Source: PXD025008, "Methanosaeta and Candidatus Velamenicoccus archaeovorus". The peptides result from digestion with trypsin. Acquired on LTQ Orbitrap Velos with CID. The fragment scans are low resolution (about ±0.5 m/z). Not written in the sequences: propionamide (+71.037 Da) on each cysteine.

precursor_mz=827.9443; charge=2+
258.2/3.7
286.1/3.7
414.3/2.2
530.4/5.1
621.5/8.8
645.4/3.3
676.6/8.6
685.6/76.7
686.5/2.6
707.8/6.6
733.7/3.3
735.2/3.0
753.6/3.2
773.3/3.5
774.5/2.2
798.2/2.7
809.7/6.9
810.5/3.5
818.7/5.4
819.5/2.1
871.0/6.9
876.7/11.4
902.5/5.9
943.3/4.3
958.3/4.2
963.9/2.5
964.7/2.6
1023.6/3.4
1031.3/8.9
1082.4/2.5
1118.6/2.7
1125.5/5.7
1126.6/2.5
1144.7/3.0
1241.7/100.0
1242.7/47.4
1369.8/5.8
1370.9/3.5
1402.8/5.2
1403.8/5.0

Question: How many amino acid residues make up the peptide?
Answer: Length: 13 residues.

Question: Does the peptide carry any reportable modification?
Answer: No modifications to list.

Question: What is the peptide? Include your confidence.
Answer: {"WVKPIEQEDEILR": "very strong"}

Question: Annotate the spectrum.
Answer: 258.2 = a2, 286.1 = b2, 414.3 = b3, 530.4 = y4, 621.5 = y10^2, 645.4 = y5, 676.6 = y11-H2O^2, 685.6 = y11^2, 735.2 = y12^2, 753.6 = b6, 902.5 = y7, 1125.5 = b9, 1144.7 = y9, 1241.7 = y10, 1242.7 = y10+i, 1369.8 = y11, 1370.9 = y11+i

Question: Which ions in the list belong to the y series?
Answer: y4, y5, y7, y9, y10, y11 and y12.